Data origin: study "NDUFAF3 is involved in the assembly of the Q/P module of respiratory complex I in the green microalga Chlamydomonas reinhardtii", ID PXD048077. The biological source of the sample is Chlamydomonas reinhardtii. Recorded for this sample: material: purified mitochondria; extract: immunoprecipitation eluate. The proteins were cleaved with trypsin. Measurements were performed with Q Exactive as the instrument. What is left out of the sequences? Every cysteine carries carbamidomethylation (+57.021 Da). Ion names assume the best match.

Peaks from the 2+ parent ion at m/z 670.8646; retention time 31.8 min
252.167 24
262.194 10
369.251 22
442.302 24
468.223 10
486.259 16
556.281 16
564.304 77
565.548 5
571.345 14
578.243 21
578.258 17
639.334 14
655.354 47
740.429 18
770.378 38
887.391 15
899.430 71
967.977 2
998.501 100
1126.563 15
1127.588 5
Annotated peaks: y4 = 556.281; y5 = 655.354; y6 = 770.378; y7 = 899.430; y8 = 998.501; b4 = 442.302; b5 = 571.345; y3-NH3 = 468.223
Peptide: TLKVEDVAYFR [near certain]
Mods: none
Error: +0.8 ppm
Matched intensity: 55%
Cleavages seen: 5 of 10
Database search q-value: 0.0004
Order not fixed by the main ion series: T1-K3, A8-R11